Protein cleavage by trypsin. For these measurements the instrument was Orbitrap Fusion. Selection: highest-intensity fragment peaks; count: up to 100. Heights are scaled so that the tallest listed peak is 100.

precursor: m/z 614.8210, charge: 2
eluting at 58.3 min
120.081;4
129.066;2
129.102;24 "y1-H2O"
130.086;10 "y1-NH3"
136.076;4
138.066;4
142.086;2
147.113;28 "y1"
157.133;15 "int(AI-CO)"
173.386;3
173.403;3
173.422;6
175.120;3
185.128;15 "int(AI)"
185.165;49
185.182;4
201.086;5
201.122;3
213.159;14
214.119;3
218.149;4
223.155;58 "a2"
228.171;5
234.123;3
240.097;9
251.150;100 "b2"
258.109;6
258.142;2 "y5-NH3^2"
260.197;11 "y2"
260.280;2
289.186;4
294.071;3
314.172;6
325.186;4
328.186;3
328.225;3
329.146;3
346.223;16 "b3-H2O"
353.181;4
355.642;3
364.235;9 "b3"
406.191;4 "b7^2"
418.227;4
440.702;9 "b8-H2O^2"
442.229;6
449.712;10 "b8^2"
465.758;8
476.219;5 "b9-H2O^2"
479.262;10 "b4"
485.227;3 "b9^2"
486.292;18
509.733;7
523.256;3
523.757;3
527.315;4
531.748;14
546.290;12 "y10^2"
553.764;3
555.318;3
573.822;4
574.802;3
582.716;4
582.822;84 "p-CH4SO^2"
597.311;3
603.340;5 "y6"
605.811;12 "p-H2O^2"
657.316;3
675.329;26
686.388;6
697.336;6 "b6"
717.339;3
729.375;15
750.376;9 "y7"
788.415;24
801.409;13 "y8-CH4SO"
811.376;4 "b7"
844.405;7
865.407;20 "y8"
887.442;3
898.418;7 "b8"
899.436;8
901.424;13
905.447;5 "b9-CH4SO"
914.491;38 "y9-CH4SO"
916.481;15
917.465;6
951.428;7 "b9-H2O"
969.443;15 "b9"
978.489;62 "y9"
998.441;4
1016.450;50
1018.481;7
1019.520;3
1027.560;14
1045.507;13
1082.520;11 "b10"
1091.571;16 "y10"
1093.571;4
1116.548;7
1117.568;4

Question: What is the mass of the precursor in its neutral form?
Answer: The calculation (m/z − 1.00728) × 2 returns 1227.627 Da.

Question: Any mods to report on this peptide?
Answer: Yes. To report: oxidation on M5.

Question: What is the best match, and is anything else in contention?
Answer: HLLDM(ox)ANSAIK (99%)

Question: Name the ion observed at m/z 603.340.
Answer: m/z 603.340 represents y6, namely the last 6 residues (ANSAIK), charge 1+.

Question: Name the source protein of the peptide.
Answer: Twitching motility protein PilT (CLOSTASPAR_06076, C0D9X6, [Clostridium] asparagiforme), residues 16 to 26.

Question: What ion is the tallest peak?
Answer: The peak at m/z 251.150 is assigned to b2, which represents the first 2 residues (HL), charge 1+.

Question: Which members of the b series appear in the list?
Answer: b2, b3, b4, b6, b7, b8, b9 and b10.